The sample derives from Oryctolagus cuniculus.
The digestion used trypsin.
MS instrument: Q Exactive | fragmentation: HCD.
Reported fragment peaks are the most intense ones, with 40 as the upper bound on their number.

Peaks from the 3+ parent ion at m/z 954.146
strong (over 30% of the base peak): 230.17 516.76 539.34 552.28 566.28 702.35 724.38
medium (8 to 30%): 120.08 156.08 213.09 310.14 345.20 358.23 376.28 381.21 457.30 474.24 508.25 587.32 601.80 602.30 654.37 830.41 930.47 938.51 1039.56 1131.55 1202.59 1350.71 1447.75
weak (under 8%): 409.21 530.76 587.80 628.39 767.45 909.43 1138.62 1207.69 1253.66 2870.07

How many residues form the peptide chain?
21 residues long.

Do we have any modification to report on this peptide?
Yes, this peptide carries a TMT 6/10/11-plex tag on the N-terminus, oxidation on M6 and a TMT 6/10/11-plex tag on K21.

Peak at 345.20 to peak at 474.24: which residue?
Observed difference: 129.04. Matching residue: glutamate (E). Residue mass: 129.04.

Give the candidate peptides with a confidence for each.
[+229.1629]-DEIDQM[+15.9949]FAAFPPDVTGNLDYK[+229.1629]
Match probability: 99%

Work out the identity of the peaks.
immonium F (120.08) | whole tag (230.17) | internal PPD (310.14) | b1 (345.20) | y1 (376.28) | internal PPDV (409.21) | b2 (474.24) | y2 (539.34) | b3 (587.32) | y3 (654.37) | b4 (702.35) | y11(2+) (724.38) | y4 (767.45) | b5 (830.41) | y6 (938.51) | y7 (1039.56) | b8-CH4SO (1131.55) | y8 (1138.62) | b9-CH4SO (1202.59) | y9 (1253.66) | y10 (1350.71) | y11 (1447.75)

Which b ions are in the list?
b1, b2, b3, b4 and b5.

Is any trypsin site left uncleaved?
None present.

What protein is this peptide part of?
Myosin regulatory light chain 2, ventricular/cardiac muscle isoform (MYL2, Q7M2V4), residues 133 to 153.

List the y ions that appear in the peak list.
y1, y2, y3, y4, y6, y7, y8, y9, y10 and y11.